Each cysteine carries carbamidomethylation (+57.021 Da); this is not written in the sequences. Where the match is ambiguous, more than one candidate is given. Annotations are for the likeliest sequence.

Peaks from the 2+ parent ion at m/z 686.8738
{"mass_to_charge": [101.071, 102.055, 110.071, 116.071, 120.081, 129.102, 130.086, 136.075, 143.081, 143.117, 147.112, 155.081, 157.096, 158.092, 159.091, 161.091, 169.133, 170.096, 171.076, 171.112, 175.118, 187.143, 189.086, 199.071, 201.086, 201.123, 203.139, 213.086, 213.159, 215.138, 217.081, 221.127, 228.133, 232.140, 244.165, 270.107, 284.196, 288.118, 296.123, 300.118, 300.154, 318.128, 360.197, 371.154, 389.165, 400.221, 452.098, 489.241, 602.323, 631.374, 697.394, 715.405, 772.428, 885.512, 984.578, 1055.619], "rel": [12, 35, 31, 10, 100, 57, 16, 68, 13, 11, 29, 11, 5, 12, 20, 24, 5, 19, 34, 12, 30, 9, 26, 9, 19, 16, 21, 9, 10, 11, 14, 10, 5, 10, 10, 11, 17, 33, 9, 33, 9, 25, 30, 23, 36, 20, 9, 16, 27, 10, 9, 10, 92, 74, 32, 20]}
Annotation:
m/z 101.071: imm(Q)
m/z 102.055: imm(E)
m/z 143.117: int AV-CO
m/z 158.092: y1-NH3+
m/z 161.091: a2+
m/z 171.076: b2-H2O+
m/z 171.112: int AV
m/z 175.118: y1+
m/z 189.086: b2+
m/z 199.071: int SE-H2O
m/z 201.086: int EA
m/z 213.159: int VL
m/z 217.081: int SE
m/z 232.140: y2+
m/z 270.107: int SEA-H2O
m/z 284.196: int AVL
m/z 288.118: int SEA
m/z 300.118: b3-H2O+
m/z 300.154: int EAV
m/z 318.128: b3+
m/z 360.197: y3+
m/z 371.154: b4-H2O+
m/z 389.165: b4+
m/z 489.241: y4+
m/z 602.323: y5+
m/z 697.394: y6-H2O+
m/z 715.405: y6+
m/z 772.428: y7+
m/z 885.512: y8+
m/z 984.578: y9+
m/z 1055.619: y10+
Best match: TSEAVLGLLEQGR
Match probability: 99%
Other candidates: none close
Modifications: none
Formula: C58H101N17O21
Precursor mass error: -2.0 ppm
Explained intensity: 59%
Backbone bonds with an ion: 11 of 12
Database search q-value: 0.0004
Taxon: Equus caballus
Order not fixed by the main ion series: T1-S2

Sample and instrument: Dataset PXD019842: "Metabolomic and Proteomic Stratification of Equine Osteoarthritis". The sample was taken from Equus caballus. Sample conditions: material: synovial fluid; extract: ProteoMiner depleted. Peptides were generated by digestion with trypsin. Note that the instrument was Q Exactive.